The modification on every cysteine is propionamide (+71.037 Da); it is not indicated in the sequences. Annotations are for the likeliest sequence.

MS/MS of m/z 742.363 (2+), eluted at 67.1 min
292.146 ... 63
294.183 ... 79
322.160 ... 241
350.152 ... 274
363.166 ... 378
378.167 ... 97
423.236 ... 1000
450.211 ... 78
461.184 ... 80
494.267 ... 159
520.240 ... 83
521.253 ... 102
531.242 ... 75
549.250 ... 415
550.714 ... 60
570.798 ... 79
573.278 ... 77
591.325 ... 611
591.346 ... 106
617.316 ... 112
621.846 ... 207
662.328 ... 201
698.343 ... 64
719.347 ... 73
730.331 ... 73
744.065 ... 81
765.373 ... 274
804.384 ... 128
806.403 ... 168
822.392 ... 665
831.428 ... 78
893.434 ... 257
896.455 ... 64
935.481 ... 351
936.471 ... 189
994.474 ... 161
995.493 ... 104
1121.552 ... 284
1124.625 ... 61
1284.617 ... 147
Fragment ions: 423.236 y4, 494.267 y5 +A, 591.325 y6 +P, 765.373 y7 +C, 822.392 y8 +G, 935.481 y9 +L, 1121.552 y10 +W, 1284.617 y11 +Y, 363.166 b3 +AQY, 549.250 b4 +W, 662.328 b5 +L, 719.347 b6 +G, 531.242 b4-H2O, 521.253 a4, 350.152 internal YW
Suggested sequence: AQYWLGCPAPGHL 99%
Modifications: only the fixed ones; Elemental formula: C69H98N18O17S; Calculated monoisotopic mass: 1482.7078 Da; Share of listed intensity explained: 64%; Protein's organism: Homo sapiens; Neutral mass: 1482.711 Da; Termini: one end was not made by the enzyme

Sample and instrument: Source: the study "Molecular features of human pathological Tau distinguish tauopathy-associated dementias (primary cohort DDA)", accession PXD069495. Species: Homo sapiens. Proteins were cut into peptides with trypsin. MS instrument: timsTOF Pro.